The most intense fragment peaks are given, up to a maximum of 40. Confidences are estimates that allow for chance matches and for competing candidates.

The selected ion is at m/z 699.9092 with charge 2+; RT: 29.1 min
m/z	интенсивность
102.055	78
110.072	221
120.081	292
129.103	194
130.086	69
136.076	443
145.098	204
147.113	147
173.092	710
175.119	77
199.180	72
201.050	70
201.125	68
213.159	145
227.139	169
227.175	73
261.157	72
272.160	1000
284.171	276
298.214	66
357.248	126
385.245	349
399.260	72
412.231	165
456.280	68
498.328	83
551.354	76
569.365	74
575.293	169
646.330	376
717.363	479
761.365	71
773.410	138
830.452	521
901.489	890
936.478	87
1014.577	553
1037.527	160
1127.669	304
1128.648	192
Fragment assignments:
147.113 y1
284.171 y2
412.231 y4
575.293 y5
646.330 y6
717.363 y7
830.452 y8
901.489 y9
1014.577 y10
173.092 b2
272.160 b3
385.245 b4
498.328 b5
569.365 b6
129.103 y1-H2O
130.086 y1-NH3
551.354 b6-H2O
145.098 a2
357.248 a4
199.180 int LL-CO
213.159 int VL
227.175 int LL
298.214 int LLA
110.072 Imm-H
136.076 Imm-Y
What it could be: {"TAVLLALAAYGAHK": "99%"}
PTMs: none | Protein: ATP-binding cassette sub-family D member 1 (ABCD1, P33897) | Order taken from the database: T1-A2, G11-A12

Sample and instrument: Sample: Homo sapiens. Sample details: run type: fraction series; strain: MHCC97H; material: cells; health: hepatocellular carcinoma; method: Q Exactive, data-dependent LC-MS/MS; fraction: fraction 23. Method used for fragmentation: HCD.